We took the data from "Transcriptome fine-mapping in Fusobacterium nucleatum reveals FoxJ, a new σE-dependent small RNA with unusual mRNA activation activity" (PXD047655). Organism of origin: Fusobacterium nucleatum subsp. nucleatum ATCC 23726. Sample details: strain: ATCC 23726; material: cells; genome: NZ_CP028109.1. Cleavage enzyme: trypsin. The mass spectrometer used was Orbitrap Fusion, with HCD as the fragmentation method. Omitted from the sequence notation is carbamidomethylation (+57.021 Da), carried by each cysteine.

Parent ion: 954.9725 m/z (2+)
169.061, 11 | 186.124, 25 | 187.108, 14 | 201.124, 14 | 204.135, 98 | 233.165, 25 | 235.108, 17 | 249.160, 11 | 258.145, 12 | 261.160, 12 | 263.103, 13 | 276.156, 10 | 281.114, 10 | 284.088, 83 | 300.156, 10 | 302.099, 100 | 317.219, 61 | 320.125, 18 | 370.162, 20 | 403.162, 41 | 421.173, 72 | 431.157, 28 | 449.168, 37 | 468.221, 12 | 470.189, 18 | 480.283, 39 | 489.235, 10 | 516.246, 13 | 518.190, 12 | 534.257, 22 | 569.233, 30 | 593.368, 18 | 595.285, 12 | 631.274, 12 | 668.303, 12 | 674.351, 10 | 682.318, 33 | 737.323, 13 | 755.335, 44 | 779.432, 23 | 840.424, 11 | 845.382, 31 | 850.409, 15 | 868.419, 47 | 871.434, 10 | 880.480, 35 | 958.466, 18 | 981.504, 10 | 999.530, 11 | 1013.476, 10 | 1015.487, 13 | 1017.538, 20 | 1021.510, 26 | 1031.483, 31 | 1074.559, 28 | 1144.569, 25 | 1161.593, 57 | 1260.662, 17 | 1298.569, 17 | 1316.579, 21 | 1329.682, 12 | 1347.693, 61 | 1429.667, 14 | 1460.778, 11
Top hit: EGDFISVSGHTGEIYLGK (very high, 99%)
Modified residues: none | Formula: C85H129N21O29 | Precursor mass error: +2.1 ppm | Cleavages seen: 13 of 17 | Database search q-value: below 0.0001 | Residues whose order the peaks leave open: E1-D3, G12-E13, G17-K18
Peak identities:
169.061, 11 = b(2)-H2O | 186.124, 25 = y(2)-H2O | 187.108, 14 = y(2)-NH3 | 201.124, 14 = int. IS | 204.135, 98 = y(2) | 233.165, 25 = int. FI-CO | 235.108, 17 = int. DF-CO | 249.160, 11 = ? | 258.145, 12 = ? | 261.160, 12 = int. FI | 263.103, 13 = int. DF | 276.156, 10 = ? | 281.114, 10 = ? | 284.088, 83 = b(3)-H2O | 300.156, 10 = int. GEI | 302.099, 100 = b(3) | 317.219, 61 = y(3) | 320.125, 18 = int. GDF | 370.162, 20 = ? | 403.162, 41 = ? | 421.173, 72 = a(4) | 431.157, 28 = b(4)-H2O | 449.168, 37 = b(4) | 468.221, 12 = ? | 470.189, 18 = ? | 480.283, 39 = y(4) | 489.235, 10 = ? | 516.246, 13 = ? | 518.190, 12 = ? | 534.257, 22 = ? | 569.233, 30 = ? | 593.368, 18 = y(5) | 595.285, 12 = ? | 631.274, 12 = b(6)-H2O | 668.303, 12 = ? | 674.351, 10 = y(13)^2 | 682.318, 33 = ? | 737.323, 13 = ? | 755.335, 44 = ? | 779.432, 23 = y(7) | 840.424, 11 = ? | 845.382, 31 = ? | 850.409, 15 = ? | 868.419, 47 = ? | 871.434, 10 = ? | 880.480, 35 = y(8) | 958.466, 18 = ? | 981.504, 10 = ? | 999.530, 11 = y(9)-H2O | 1013.476, 10 = ? | 1015.487, 13 = ? | 1017.538, 20 = y(9) | 1021.510, 26 = ? | 1031.483, 31 = ? | 1074.559, 28 = y(10) | 1144.569, 25 = y(11)-NH3 | 1161.593, 57 = y(11) | 1260.662, 17 = y(12) | 1298.569, 17 = b(13)-H2O | 1316.579, 21 = b(13) | 1329.682, 12 = y(13)-H2O | 1347.693, 61 = y(13) | 1429.667, 14 = b(14) | 1460.778, 11 = y(14)